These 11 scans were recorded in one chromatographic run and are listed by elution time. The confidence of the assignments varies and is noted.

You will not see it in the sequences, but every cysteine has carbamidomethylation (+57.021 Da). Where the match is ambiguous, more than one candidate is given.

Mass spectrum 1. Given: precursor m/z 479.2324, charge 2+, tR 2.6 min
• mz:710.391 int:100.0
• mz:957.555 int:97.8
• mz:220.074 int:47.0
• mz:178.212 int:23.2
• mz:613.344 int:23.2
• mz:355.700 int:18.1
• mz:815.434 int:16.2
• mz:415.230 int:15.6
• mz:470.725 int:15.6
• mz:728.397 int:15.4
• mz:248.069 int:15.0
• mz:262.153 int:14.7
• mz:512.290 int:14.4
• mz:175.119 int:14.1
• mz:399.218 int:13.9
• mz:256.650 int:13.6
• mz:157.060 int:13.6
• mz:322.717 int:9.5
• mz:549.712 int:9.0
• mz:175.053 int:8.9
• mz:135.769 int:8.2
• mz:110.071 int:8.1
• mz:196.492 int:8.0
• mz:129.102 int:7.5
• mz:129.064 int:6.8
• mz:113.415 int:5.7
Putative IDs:
1. CSPTHISR 95%
Monoisotopic mass: 956.4498 Da; Share of listed intensity explained: 55%; Observed mass: 956.450 Da
What each peak is:
- 175.119: y_1
- 262.153: y_2
- 512.290: y_4
- 256.650: y_4^2
- 613.344: y_5
- 710.391: y_6
- 355.700: y_6^2
- 399.218: y_7^2
- 248.069: b_2
- 220.074: a_2
- 470.725: precursor-NH3^2
- 110.071: imm(H)

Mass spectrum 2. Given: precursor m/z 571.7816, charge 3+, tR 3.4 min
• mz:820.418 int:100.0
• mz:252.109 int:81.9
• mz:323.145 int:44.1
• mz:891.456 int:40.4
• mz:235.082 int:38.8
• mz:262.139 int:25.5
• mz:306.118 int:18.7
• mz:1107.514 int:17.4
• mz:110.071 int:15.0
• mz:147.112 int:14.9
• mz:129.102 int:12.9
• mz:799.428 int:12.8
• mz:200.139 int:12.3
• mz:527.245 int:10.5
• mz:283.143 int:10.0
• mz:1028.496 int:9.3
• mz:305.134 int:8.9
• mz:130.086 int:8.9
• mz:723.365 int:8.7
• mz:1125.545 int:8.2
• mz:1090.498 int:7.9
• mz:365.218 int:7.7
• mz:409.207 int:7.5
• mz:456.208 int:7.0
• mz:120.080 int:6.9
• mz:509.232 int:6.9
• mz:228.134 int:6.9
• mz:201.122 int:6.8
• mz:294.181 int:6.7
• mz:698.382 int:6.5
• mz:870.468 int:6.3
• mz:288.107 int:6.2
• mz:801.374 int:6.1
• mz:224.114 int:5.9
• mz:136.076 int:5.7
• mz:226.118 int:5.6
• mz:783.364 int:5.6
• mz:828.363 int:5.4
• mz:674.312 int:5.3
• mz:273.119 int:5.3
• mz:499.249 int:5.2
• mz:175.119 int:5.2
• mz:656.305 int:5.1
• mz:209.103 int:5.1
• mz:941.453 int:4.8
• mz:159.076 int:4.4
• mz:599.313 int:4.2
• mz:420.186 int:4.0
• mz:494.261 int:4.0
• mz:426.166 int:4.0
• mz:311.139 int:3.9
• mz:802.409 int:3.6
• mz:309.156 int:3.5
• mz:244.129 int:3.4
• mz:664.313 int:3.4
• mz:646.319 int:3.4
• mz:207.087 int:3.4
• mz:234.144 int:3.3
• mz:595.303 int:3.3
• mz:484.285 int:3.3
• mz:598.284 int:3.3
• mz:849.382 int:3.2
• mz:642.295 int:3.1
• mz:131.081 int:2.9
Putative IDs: no reliable match
Observed mass: 1712.323 Da

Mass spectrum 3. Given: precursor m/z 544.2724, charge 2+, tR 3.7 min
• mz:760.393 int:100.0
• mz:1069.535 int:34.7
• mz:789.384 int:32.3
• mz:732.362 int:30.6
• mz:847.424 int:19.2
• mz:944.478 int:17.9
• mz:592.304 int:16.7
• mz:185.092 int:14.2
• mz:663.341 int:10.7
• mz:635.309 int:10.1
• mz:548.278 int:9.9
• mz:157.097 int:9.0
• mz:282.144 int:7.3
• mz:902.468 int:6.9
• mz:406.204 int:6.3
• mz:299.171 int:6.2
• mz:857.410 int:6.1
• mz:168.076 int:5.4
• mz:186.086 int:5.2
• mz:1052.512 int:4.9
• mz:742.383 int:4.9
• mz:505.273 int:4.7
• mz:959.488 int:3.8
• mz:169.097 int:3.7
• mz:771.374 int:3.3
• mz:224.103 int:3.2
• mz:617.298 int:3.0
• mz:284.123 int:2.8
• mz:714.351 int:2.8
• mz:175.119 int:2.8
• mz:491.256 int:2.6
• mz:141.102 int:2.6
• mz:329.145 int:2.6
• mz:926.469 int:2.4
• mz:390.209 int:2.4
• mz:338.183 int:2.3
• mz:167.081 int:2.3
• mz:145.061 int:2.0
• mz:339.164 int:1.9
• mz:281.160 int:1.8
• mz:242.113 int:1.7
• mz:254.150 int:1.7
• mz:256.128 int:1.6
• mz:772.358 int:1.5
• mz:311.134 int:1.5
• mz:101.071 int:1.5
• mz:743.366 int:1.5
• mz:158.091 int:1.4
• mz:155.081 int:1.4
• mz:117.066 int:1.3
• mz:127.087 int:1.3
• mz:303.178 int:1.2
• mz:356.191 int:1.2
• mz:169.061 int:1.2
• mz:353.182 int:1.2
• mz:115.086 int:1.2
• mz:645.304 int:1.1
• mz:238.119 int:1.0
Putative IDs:
1. GQIGEEAEVR 70%
2. something else 30%
Observed mass: 1086.530 Da
What each peak is:
- 175.119: y_1
- 732.362: y_6
- 789.384: y_7
- 902.468: y_8
- 186.086: b_2
- 299.171: b_3
- 356.191: b_4
- 714.351: y_6-H2O
- 771.374: y_7-H2O
- 772.358: y_7-NH3
- 168.076: b_2-H2O
- 169.061: b_2-NH3
- 281.160: b_3-H2O
- 282.144: b_3-NH3
- 338.183: b_4-H2O
- 339.164: b_4-NH3
- 158.091: a_2
- 101.071: imm(Q)

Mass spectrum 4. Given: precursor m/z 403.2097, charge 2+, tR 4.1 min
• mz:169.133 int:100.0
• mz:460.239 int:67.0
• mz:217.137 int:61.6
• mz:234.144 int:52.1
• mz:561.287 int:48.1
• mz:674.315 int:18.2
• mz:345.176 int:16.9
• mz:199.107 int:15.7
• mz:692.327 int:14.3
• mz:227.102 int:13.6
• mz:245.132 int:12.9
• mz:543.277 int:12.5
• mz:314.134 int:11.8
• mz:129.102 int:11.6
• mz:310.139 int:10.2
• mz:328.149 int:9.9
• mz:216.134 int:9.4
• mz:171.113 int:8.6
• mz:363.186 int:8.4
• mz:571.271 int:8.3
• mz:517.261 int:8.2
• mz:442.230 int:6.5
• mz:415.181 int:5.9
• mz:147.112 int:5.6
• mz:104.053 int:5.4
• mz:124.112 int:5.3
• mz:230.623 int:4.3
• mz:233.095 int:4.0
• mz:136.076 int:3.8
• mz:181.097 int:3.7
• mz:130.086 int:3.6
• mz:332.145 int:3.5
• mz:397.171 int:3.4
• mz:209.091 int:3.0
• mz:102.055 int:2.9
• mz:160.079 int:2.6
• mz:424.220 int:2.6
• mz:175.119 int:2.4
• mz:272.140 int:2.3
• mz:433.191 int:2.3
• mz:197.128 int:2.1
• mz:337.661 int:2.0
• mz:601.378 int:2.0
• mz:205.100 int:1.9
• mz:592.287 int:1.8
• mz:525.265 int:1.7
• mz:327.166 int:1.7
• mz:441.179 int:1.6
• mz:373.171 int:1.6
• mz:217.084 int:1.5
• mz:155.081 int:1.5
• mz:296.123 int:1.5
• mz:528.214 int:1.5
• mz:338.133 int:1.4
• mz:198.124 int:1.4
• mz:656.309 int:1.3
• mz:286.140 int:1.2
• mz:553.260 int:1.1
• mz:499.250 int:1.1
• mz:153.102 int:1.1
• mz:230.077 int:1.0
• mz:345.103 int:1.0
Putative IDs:
1. LMTPESK 98%
Monoisotopic mass: 804.4051 Da; Share of listed intensity explained: 73%; Observed mass: 804.405 Da
What each peak is:
- 147.112: y_1
- 234.144: y_2
- 363.186: y_3
- 460.239: y_4
- 230.623: y_4^2
- 561.287: y_5
- 692.327: y_6
- 245.132: b_2
- 129.102: y_1-H2O
- 130.086: y_1-NH3
- 216.134: y_2-H2O
- 345.176: y_3-H2O
- 442.230: y_4-H2O
- 543.277: y_5-H2O
- 272.140: y_5-H2O^2
- 674.315: y_6-H2O
- 337.661: y_6-H2O^2
- 217.137: a_2
- 171.113: int. TP-CO
- 181.097: int. TP-H2O
- 199.107: int. TP
- 205.100: int. MT-CO
- 209.091: int. PE-H2O
- 227.102: int. PE
- 233.095: int. MT
- 296.123: int. PES-H2O
- 310.139: int. TPE-H2O
- 314.134: int. PES
- 328.149: int. TPE
- 415.181: int. TPES
- 102.055: imm(E)
- 104.053: imm(M)

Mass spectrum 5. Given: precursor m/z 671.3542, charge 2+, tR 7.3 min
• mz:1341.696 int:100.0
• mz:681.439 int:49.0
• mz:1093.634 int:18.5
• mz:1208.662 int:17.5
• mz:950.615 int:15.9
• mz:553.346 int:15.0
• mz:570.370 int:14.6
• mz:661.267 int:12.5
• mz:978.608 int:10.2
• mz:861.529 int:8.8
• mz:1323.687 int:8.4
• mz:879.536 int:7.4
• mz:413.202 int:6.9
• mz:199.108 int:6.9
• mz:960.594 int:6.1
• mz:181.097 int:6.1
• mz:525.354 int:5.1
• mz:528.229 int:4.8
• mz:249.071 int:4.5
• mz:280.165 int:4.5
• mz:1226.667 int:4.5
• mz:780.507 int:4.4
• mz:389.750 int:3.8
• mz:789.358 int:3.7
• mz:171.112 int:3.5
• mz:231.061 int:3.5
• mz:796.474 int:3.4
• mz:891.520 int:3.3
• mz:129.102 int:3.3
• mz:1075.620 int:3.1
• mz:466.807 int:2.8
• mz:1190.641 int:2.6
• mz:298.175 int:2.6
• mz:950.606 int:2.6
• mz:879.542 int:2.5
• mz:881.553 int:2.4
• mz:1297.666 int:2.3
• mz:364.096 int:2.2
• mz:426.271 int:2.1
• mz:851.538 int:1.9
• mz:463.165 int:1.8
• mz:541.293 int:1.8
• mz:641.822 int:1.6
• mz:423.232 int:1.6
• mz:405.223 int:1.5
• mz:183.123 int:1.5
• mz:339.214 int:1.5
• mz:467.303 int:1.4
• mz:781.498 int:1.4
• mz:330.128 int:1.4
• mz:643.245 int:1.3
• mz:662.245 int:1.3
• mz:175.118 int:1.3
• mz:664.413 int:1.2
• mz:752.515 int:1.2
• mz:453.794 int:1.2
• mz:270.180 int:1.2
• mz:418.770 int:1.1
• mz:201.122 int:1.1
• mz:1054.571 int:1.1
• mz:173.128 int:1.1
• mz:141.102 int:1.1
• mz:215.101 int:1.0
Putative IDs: no reliable match
Observed mass: 1340.694 Da

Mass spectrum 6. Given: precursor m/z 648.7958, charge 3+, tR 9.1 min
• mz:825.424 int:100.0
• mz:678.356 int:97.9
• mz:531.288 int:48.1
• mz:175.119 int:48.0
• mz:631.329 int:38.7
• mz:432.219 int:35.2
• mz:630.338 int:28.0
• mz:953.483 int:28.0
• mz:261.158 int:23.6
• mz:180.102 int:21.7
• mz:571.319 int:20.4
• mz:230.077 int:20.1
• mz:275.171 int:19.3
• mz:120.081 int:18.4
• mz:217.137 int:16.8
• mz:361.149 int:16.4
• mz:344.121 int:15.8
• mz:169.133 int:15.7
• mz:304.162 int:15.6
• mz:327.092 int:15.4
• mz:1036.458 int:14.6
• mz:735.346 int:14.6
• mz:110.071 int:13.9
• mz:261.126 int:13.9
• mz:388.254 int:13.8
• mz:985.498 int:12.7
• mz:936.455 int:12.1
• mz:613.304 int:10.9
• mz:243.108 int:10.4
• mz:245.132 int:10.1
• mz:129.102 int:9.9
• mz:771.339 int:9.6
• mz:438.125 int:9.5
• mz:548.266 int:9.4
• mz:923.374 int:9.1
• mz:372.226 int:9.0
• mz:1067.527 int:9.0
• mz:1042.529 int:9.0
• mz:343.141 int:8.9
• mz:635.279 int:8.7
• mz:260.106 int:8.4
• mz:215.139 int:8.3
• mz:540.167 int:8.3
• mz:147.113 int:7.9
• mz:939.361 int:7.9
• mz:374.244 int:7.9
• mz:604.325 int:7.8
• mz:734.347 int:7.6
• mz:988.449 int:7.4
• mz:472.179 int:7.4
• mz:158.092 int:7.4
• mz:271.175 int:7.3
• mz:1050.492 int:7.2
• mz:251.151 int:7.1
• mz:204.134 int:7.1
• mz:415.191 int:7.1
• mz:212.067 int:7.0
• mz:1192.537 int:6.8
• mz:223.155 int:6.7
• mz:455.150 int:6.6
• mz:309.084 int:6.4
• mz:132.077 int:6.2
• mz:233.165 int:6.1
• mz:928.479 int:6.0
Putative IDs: unassigned
Observed mass: 1943.366 Da

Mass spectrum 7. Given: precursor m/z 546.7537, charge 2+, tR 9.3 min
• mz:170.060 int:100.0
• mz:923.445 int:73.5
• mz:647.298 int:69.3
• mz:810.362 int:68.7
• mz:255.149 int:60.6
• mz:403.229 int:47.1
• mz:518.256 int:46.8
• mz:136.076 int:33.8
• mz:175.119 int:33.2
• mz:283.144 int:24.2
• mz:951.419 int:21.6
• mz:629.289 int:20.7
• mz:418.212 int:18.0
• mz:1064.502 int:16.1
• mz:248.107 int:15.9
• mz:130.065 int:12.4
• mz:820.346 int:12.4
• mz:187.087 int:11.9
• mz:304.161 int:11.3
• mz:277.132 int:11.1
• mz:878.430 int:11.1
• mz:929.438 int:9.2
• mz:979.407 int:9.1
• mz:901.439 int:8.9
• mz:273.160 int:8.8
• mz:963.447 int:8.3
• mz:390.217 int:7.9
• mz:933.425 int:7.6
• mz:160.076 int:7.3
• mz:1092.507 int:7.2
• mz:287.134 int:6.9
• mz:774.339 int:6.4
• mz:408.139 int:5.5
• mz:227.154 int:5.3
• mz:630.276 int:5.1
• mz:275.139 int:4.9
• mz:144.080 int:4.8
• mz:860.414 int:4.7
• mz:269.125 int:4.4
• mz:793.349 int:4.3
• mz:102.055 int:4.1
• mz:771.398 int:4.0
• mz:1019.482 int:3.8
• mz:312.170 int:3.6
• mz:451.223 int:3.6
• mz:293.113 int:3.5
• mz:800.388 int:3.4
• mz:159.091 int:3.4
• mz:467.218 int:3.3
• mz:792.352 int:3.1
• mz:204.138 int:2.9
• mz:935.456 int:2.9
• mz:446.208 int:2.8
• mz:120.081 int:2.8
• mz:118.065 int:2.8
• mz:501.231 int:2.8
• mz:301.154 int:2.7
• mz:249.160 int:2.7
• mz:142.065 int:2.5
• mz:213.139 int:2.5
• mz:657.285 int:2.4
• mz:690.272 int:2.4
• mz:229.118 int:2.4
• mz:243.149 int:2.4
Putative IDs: no reliable match
Observed mass: 1091.493 Da

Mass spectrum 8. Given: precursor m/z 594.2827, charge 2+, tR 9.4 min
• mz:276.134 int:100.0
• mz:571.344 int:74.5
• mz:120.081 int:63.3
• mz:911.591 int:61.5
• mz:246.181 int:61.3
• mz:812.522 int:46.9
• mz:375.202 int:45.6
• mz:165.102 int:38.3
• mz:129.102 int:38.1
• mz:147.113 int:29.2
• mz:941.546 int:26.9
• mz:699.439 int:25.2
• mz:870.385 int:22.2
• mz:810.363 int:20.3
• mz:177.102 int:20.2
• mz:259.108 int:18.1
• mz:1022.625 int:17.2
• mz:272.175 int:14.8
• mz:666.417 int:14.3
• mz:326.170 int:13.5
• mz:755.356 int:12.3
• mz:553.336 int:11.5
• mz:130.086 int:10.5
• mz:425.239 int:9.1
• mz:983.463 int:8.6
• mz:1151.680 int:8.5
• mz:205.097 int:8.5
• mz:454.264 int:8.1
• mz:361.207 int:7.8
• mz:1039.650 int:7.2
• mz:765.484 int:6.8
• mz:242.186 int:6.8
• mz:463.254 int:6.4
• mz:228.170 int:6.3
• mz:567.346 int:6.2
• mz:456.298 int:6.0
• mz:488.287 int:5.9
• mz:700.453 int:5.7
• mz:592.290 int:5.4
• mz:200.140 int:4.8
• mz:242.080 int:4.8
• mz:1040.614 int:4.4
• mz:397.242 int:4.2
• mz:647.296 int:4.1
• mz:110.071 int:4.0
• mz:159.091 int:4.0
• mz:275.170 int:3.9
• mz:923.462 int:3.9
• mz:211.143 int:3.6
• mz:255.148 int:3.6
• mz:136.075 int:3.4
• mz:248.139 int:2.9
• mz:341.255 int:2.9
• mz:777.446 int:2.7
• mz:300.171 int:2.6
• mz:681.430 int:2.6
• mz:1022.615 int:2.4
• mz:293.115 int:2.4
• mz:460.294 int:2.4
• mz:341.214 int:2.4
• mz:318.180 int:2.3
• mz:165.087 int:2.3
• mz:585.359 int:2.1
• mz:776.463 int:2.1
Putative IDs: unknown
Observed mass: 1186.551 Da

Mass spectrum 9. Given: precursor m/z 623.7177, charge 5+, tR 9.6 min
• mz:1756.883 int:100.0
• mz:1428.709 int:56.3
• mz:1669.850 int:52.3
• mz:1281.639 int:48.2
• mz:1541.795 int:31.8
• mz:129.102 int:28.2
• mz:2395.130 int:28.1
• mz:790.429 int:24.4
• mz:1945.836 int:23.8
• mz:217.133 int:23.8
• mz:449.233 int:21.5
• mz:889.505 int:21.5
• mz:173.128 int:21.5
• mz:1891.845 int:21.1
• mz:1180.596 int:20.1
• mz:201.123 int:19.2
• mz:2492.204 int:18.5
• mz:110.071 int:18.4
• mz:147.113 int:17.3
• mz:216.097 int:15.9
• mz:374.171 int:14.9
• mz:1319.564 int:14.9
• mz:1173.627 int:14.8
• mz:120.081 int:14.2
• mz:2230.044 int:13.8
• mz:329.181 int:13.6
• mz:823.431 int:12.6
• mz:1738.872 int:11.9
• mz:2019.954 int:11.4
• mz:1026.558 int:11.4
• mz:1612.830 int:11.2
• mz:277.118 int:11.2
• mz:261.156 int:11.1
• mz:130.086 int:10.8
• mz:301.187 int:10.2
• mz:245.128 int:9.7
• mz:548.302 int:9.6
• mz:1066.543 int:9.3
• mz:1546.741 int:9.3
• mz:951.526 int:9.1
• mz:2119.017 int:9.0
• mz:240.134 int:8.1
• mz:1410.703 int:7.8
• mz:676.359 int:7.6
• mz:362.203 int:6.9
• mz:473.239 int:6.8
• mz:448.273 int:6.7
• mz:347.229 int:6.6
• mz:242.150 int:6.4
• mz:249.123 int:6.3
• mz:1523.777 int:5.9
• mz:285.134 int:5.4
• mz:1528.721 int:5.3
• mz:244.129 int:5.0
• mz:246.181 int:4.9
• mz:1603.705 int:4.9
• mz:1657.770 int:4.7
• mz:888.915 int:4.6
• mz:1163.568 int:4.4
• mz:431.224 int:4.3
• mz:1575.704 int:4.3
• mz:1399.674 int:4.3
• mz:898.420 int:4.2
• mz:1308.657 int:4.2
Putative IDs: unknown
Observed mass: 3113.552 Da
Part of the spectrum fits: ISGALFTNDKFQVSTNK (3+, m/z 624.00): y_1 147.113, b_2 201.123, y_2 261.156, b_4 329.181, y_3 362.203, y_4 449.233, y_5 548.302, y_6 676.359, y_7 823.431, y_8 951.526, y_10 1180.596, y_11 1281.639, y_12 1428.709, y_13 1541.795, y_14 1612.830, y_15 1669.850, y_16 1756.883

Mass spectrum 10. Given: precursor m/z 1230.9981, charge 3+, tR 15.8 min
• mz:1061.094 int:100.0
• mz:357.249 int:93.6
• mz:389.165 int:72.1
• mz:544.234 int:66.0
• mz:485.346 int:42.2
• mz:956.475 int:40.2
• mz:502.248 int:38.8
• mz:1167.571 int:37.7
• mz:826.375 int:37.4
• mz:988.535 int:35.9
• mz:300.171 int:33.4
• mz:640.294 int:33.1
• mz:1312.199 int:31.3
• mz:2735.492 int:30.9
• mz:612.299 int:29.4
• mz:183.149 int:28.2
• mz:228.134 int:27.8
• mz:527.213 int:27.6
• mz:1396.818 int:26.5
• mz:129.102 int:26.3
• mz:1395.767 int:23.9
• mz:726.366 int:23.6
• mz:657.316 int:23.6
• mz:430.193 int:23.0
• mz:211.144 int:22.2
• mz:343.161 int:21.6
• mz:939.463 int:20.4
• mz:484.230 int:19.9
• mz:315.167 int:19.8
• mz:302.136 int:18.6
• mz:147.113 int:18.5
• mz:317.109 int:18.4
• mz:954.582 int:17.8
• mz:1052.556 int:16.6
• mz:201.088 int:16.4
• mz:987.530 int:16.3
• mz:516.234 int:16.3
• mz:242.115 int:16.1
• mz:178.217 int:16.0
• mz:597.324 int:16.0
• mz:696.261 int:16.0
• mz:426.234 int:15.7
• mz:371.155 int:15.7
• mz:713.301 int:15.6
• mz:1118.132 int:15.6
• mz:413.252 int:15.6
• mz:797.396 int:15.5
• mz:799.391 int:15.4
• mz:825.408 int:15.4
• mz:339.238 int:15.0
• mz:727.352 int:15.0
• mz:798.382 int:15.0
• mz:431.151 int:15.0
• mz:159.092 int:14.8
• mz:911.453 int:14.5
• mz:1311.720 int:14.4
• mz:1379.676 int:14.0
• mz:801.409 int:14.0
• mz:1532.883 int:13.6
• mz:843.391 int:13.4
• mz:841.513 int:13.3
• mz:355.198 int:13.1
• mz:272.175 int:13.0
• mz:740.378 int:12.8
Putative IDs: not identified
Observed mass: 3689.972 Da

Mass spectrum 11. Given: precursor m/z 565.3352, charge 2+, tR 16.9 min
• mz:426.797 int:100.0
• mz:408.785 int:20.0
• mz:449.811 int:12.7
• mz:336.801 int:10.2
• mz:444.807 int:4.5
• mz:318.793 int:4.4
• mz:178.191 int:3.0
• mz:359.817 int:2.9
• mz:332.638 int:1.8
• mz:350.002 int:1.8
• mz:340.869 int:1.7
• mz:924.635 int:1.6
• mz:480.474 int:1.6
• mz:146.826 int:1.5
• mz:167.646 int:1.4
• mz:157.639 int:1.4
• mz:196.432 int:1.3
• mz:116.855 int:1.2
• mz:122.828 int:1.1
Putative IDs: no reliable match
Observed mass: 1128.656 Da

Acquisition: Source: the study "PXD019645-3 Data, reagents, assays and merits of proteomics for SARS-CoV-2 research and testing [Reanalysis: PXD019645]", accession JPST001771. Protein cleavage by trypsin. The mass spectrometer used for acquisition was Orbitrap Fusion Lumos.